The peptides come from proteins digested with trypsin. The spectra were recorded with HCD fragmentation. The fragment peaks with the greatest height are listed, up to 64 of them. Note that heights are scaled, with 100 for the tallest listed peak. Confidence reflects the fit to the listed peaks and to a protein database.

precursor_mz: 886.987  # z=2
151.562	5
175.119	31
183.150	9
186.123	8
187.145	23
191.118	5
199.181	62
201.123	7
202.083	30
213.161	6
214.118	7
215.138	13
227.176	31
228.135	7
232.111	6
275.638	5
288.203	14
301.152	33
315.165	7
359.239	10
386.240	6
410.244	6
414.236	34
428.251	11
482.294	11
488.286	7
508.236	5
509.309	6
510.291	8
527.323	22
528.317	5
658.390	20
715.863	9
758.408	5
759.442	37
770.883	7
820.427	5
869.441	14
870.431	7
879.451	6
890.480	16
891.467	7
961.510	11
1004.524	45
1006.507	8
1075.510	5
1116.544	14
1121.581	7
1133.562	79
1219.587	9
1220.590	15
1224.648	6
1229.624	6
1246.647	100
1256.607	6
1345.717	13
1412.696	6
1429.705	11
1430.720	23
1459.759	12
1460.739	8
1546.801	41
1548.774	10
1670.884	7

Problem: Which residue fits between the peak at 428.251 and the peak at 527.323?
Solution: The difference is 99.072, which corresponds to valine (V), residue mass 99.068.

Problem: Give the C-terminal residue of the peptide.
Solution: Arginine [R].

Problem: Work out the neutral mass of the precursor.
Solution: 1771.959 Da. Working: subtract the proton mass 1.00728 from the m/z, then multiply by 2.

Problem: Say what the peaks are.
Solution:
175.119	y1
186.123	internal NV-CO
199.181	a2
201.123	internal IS
202.083	internal SN
213.161	internal VL
214.118	internal NV
227.176	b2
288.203	y2
301.152	internal SNV
315.165	internal ISN
359.239	y3
410.244	b4-H2O
414.236	internal ISNV
428.251	b4
488.286	y4
509.309	b5-H2O
510.291	b5-NH3
527.323	b5
658.390	y6
759.442	y7
890.480	y8
1004.524	y9
1116.544	y10-NH3
1133.562	y10
1229.624	y11-NH3
1246.647	y11
1345.717	y12
1459.759	y13
1546.801	y14

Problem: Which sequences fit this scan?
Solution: IISNVLENMTGLEALR (prob. 99%)

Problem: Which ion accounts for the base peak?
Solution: Peak m/z 1246.647 -> y11: the last 11 residues (LENMTGLEALR), charge 1+.